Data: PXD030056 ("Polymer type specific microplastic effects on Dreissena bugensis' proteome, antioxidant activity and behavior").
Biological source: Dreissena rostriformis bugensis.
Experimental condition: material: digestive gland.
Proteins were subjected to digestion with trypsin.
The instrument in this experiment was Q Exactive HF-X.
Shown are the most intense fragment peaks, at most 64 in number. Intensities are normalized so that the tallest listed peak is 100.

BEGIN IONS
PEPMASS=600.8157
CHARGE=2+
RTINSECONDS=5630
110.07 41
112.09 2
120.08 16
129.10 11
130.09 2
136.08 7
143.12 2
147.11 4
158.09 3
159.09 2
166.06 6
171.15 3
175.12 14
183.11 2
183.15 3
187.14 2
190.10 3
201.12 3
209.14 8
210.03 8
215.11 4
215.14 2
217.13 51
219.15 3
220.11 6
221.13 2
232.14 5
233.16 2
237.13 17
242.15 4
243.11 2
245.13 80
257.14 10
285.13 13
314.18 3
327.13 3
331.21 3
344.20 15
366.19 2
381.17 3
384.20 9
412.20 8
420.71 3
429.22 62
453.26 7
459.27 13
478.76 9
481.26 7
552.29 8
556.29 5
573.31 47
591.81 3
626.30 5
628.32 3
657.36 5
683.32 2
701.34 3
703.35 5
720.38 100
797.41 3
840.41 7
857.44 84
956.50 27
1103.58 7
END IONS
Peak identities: 175.12 (y1), 232.14 (y2), 331.21 (y3), 459.27 (y5), 573.31 (y6), 720.38 (y7), 857.44 (y8), 429.22 (y8++), 956.50 (y9), 478.76 (y9++), 1103.58 (y10), 552.29 (y10++), 245.13 (b2), 344.20 (b3), 481.26 (b4), 628.32 (b5), 158.09 (y1-NH3), 215.11 (y2-NH3), 314.18 (y3-NH3), 556.29 (y6-NH3), 703.35 (y7-NH3), 840.41 (y8-NH3), 420.71 (y8-NH3++), 217.13 (a2), 453.26 (a4), 591.81 (precursor-H2O++), 209.14 (internal-VH-CO), 237.13 (internal-VH), 243.11 (internal-NGA), 257.14 (internal-HF-CO), 285.13 (internal-HF), 384.20 (internal-FVH), 110.07 (imm. H), 112.09 (imm. R-NH3), 120.08 (imm. F)
Best hit: PFVHFNGAVGR - very strong, 99%
Chemical formula: C56H81N17O13
Theoretical neutral mass: 1199.6200 Da
Explained intensity: 86%
Bond coverage: 9 of 10
Measured neutral mass: 1199.617 Da
Order taken from the database: G7-A8